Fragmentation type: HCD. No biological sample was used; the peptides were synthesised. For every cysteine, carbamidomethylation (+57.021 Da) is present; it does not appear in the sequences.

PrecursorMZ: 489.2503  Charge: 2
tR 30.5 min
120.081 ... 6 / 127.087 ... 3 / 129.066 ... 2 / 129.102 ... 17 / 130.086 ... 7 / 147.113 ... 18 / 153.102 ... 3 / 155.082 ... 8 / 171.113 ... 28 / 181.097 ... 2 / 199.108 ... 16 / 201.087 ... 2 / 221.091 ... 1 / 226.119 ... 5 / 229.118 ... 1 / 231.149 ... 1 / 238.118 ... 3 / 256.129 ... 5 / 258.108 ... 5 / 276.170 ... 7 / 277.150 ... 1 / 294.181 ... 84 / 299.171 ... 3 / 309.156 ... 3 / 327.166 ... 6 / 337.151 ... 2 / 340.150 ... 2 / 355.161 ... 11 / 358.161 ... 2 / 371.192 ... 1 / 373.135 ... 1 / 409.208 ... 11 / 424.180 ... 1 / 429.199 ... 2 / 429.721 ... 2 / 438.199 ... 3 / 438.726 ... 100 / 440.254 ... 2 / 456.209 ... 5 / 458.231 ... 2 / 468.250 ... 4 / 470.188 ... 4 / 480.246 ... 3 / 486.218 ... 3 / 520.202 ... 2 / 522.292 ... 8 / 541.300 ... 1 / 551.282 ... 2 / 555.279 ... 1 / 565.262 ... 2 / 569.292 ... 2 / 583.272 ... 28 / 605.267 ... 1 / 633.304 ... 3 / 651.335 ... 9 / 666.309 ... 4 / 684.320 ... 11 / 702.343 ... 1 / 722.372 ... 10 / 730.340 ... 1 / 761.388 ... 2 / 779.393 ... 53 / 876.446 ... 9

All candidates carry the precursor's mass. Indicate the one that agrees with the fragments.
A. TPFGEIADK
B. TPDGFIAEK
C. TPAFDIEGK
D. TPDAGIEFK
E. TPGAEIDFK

Answer: E

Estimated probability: 0.99
Annotation: 438.726 [y8^2], 294.181 [y2], 779.393 [y7], 171.113 [a2], 583.272 [PGAEID internal], 147.113 [y1], 129.102 [y1-H2O], 199.108 [b2], 684.320 [b7], 409.208 [y3], 355.161 [PGAE internal], 722.372 [y6], 876.446 [y8], 651.335 [y5], 522.292 [y4], 155.082 [PG internal], 276.170 [y2-H2O], 130.086 [y1-NH3], 327.166 [b4], 120.081 [imm(F)], 226.119 [PGA internal], 258.108 [GAE internal], 256.129 [b3], 456.209 [b5], 666.309 [b7-H2O], 127.087 [PG-CO internal], 309.156 [b4-H2O], 480.246 [precursor-H2O^2], 238.118 [b3-H2O], 438.199 [b5-H2O], 299.171 [a4], 129.066 [GA internal], 358.161 [EID internal], 181.097 [b2-H2O], 429.721 [y8-H2O^2], 429.199 [AEID internal], 201.087 [AE internal], 569.292 [b6], 340.150 [EID-H2O internal], 761.388 [y7-H2O], 551.282 [b6-H2O], 371.192 [GAEI internal], 541.300 [a6], 229.118 [ID internal]